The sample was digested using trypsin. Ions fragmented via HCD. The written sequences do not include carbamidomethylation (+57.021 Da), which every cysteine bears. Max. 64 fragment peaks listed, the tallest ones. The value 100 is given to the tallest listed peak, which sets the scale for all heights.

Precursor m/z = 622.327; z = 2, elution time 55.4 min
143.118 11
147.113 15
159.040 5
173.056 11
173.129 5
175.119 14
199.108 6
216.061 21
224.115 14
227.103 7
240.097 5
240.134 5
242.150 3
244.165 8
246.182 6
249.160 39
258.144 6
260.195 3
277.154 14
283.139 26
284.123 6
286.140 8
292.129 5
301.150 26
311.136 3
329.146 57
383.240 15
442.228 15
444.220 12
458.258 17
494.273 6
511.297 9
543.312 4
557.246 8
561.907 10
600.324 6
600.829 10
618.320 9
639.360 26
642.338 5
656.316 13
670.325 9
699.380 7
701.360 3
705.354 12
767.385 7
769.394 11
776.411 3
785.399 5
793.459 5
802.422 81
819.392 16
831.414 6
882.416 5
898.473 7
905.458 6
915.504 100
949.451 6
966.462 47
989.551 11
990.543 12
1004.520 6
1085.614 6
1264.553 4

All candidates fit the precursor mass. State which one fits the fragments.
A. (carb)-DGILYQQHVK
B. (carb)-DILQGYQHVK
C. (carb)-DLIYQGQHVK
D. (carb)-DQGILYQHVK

Answer: A ((carb)-DGILYQQHVK). Matched b and y fragment ions: 14 for A, 7 for B, 7 for C and 7 for D.

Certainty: firm
Fragment assignments: y(1) = 147.113 | y(2) = 246.182 | y(3) = 383.240 | y(4) = 511.297 | y(5) = 639.360 | y(6) = 802.422 | y(7) = 915.504 | y(7)^2+ = 458.258 | y(9) = 1085.614 | y(9)^2+ = 543.312 | b(1) = 159.040 | b(2) = 216.061 | b(3) = 329.146 | b(4) = 442.228 | y(4)-NH3 = 494.273 | y(6)-NH3 = 785.399 | y(7)-NH3 = 898.473 | b(3)-H2O = 311.136 | a(3) = 301.150 | int. LY-CO = 249.160 | int. LY = 277.154 | int. YQ = 292.129 | int. YQQH = 557.246